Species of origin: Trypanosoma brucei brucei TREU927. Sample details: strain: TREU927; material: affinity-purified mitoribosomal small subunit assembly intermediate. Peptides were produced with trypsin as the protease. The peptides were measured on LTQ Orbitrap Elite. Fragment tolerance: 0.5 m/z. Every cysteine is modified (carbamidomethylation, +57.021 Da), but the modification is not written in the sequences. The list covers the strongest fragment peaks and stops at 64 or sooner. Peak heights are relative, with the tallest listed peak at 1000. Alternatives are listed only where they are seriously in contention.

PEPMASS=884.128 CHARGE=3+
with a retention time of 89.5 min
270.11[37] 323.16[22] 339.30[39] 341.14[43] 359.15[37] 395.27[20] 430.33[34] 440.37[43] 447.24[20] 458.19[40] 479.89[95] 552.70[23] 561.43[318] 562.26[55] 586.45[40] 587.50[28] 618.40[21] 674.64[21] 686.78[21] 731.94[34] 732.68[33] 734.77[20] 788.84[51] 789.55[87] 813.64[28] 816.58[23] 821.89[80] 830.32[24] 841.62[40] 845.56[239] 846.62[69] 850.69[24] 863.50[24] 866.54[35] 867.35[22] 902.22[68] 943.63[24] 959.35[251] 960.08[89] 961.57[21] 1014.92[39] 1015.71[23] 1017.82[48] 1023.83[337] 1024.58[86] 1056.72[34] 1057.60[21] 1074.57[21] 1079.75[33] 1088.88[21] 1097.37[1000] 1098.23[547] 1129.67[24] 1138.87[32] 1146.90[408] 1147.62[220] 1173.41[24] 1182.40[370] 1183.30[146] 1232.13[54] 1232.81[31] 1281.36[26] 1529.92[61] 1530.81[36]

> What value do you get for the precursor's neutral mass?
The expression (m/z − 1.00728) × 3 evaluates to 2649.362 Da.

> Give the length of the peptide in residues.
It contains 23 residues.

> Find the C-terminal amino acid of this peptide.
Arginine, symbol R.

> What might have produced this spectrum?
TSVAVFENILNDLIYPCDVVGRR (confident)

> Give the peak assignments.
270.11 b_3-18; 341.14 b_4-18; 359.15 b_4; 458.19 b_5; 479.89 y_8^2; 561.43 y_9^2; 586.45 y_5; 674.64 y_11^2; 821.89 y_21^3; 830.32 b_8-18; 845.56 y_14^2; 902.22 y_15^2; 959.35 y_16^2; 961.57 b_9; 1023.83 y_17^2; 1074.57 b_10; 1097.37 y_18^2; 1146.90 y_19^2; 1182.40 y_20^2; 1529.92 b_14; 1530.81 b_14 isotope

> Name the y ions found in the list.
y5, y8, y9, y11, y14, y15, y16, y17, y18, y19, y20 and y21.

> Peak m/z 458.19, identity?
m/z 458.19 is b_5: the first 5 residues (TSVAV), charge 1+.

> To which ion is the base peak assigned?
The signal at m/z 1097.37 corresponds to y_18^2, namely the last 18 residues (FENILNDLIYPCDVVGRR), charge 2+.

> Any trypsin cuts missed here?
1; cleavage was missed after R22.